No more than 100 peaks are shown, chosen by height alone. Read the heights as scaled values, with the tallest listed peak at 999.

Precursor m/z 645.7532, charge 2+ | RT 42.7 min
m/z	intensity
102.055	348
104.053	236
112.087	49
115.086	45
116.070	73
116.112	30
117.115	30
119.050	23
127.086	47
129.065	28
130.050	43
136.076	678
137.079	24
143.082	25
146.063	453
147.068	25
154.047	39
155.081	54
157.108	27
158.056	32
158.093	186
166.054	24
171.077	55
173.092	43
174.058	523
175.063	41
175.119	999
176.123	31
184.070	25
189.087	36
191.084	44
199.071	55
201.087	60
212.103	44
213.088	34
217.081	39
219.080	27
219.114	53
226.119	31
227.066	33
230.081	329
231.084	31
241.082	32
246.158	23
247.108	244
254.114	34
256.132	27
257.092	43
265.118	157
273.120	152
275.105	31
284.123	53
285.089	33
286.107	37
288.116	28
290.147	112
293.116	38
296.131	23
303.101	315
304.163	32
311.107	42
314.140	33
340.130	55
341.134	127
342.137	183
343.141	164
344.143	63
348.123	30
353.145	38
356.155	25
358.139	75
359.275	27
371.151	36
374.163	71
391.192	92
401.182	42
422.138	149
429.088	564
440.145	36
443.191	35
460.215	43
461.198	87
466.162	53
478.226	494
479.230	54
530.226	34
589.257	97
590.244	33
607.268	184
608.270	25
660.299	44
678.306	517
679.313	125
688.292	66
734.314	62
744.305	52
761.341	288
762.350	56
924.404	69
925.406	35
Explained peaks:
102.055 Imm-E
104.053 Imm-M
112.087 Imm-R-NH3
116.112 tag reporter
117.115 tag reporter
136.076 Imm-Y
137.079 Imm-Y isotope
146.063 a1+
147.068 a1+ isotope
157.108 y1-H2O+
158.093 y1-NH3+
171.077 int ST-H2O
173.092 int AE-CO
174.058 b1+
175.063 b1+ isotope
175.119 y1+
176.123 y1+ isotope
189.087 int ST
191.084 int M(+15.99)A-CO
199.071 int ES-H2O
201.087 int AE
217.081 int ES
219.080 int M(+15.99)A
265.118 int EY-CO
273.120 y2-NH3+
275.105 a2+
285.089 b2-H2O+
290.147 y2+
293.116 int EY
303.101 b2+
311.107 int YM(+15.99)
348.123 int M(+15.99)AE
374.163 y3-NH3+
391.192 y3+
460.215 y4-H2O+
461.198 y4-NH3+
466.162 b3+
478.226 y4+
479.230 y4+ isotope
589.257 y5-H2O+
590.244 y5-NH3+
607.268 y5+
608.270 y5+ isotope
660.299 y6-H2O+
678.306 y6+
679.313 y6+ isotope
761.341 y7-CH4SO+
762.350 y7-CH4SO+ isotope
924.404 y8-CH4SO+
925.406 y8-CH4SO+ isotope
Proposed peptide: (+42.01)-MEYM(+15.99)AESTDR - very strong, 99%
Theoretical neutral mass: 1289.4904 Da | Precursor error: +1.1 ppm | Explained intensity: 68% | Bond coverage: 9 of 9 | Protein match: 60S ribosomal export protein NMD3 (NMD3, Q96D46) | Species: Homo sapiens | Measured neutral mass: 1289.492 Da

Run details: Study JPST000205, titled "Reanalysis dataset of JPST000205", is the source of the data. Species: Homo sapiens. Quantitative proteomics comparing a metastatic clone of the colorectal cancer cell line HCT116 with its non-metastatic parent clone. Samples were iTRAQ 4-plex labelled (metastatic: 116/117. The sample: strain: HCT116; material: cells; health: colorectal cancer; itraq mix: metastatic clone (116, 117) vs non-metastatic parent clone (114, 115). Protein digestion was performed with trypsin. Data were collected on LTQ Orbitrap Velos.